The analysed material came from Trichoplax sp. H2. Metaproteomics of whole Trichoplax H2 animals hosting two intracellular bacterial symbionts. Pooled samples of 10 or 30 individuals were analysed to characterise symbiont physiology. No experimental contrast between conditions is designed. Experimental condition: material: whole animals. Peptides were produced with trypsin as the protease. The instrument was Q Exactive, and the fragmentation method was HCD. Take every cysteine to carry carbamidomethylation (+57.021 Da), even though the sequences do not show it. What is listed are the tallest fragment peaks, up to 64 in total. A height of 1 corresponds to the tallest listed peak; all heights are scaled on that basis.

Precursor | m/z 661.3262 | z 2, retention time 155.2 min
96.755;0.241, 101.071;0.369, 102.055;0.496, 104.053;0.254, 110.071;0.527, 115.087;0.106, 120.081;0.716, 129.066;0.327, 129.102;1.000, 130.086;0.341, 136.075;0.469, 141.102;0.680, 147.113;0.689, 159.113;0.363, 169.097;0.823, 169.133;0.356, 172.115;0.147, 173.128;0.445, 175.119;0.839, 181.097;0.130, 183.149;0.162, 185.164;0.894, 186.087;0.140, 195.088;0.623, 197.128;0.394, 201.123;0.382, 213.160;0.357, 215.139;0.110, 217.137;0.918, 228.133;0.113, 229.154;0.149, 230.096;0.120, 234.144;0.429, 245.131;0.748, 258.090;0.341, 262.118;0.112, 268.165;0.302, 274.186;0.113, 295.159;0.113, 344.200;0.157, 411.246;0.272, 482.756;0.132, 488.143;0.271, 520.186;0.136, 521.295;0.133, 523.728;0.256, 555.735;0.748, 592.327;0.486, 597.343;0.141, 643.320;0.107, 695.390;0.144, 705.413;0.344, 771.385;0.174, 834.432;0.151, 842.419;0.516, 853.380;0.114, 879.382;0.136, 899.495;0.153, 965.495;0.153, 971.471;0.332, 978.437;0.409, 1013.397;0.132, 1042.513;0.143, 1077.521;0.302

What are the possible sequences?
MLVVEECLNSK
How sure: near certain
Lower-ranked matches: none in contention

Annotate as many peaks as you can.
102.055 [imm E]; 104.053 [imm M]; 129.102 [y1-H2O]; 130.086 [y1-NH3]; 147.113 [y1]; 217.137 [a2]; 234.144 [y2]; 245.131 [b2]; 344.200 [b3]; 879.382 [y7]; 1077.521 [y9]